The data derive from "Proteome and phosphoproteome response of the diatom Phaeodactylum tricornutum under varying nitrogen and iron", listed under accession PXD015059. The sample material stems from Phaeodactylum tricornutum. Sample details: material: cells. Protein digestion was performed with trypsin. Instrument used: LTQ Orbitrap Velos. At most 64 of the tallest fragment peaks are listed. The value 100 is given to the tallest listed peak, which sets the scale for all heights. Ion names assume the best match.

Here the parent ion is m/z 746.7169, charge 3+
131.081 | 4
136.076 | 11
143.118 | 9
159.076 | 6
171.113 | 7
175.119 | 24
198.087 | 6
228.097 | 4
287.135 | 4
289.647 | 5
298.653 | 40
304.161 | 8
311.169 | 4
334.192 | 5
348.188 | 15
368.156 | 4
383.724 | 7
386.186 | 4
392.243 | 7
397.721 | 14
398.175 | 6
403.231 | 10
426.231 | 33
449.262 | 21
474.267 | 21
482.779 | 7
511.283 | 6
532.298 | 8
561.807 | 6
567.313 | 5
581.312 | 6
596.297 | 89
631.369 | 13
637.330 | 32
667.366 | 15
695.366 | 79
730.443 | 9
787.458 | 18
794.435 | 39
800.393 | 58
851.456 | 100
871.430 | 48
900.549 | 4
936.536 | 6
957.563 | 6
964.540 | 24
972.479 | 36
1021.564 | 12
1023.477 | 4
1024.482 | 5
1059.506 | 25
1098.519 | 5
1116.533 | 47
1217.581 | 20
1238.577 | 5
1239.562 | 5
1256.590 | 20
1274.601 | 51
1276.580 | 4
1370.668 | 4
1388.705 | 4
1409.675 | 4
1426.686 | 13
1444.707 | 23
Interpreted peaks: GT-28 internal (131.081), imm. Y (136.076), GL-28 internal (143.118), GT internal (159.076), GL internal (171.113), y1 (175.119), y2-17 (287.135), y2 (304.161), b1 (392.243), y3 (403.231), b2 (449.262), y4 (474.267), b3 (596.297), b4-64 (631.369), y5 (637.330), b4 (695.366), b5-64 (730.443), b6-64 (787.458), b5 (794.435), y6 (800.393), b6 (851.456), y7 (871.430), b7-64 (900.549), b8-64 (957.563), b7 (964.540), y8 (972.479), b8 (1021.564), y9 (1059.506), y10-18 (1098.519), y10 (1116.533), y11 (1217.581), y12-18 (1256.590), y12 (1274.601), y13-17 (1370.668), y14-18 (1426.686), y14 (1444.707)
Putative IDs: {"[iTRAQ8plex]-SGM[Oxidation]VVGLGTGSTAYYAVER": 0.99}
Theoretical neutral mass: 2237.1305 Da; Error: -0.7 ppm; Intensity explained: 79%; Bond coverage: 18 of 18; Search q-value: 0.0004; From protein: ribose-5-phosphate isomerase (PTTT1_LOCUS7444, A0A8J9TF24); Residues the ladder does not order: none